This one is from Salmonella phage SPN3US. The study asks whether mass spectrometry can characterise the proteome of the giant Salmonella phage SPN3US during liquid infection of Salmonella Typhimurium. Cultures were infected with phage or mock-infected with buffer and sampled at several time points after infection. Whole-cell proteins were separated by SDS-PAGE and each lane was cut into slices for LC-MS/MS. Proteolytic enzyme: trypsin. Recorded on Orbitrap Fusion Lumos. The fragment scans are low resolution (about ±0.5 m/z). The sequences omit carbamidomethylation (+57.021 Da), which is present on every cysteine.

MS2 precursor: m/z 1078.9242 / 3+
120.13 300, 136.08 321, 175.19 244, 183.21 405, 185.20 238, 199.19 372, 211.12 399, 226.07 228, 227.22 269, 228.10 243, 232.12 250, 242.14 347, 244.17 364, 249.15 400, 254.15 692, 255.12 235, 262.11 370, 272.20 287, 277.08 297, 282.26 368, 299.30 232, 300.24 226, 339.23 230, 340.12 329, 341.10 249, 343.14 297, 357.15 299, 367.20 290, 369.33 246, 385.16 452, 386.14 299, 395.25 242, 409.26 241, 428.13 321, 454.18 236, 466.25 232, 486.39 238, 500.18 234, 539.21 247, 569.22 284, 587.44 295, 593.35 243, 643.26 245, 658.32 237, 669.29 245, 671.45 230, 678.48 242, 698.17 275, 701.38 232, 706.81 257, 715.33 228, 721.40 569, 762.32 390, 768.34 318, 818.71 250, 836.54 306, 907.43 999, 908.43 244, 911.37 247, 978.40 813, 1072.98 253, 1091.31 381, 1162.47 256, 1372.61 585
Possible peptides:
1. YLASPAAVGEHLADQLILPLALAGEGAFTVAR - fairly confident, 90%
Modifications: none
Elemental formula: C148H236N38O43
Matched intensity: 33%
Bonds covered: 12 of 31
Neutral mass: 3233.751 Da
Residues the ladder does not order: Y1-L2, A3-D14, P19-L20, G24-E25, G26-A27, F28-A31
Assigned peaks: imm(F) (120.13); imm(Y) (136.08); y_1 (175.19); a_2 (249.15); b_2 (277.08); y_9²⁺ (454.18); y_5 (593.35); b_14²⁺ (698.17); y_7 (721.40); b_15²⁺ (762.32); b_16²⁺ (818.71); y_9 (907.43); y_9 13C (908.43); y_10 (978.40); y_11 (1091.31); y_12 (1162.47); y_14 (1372.61)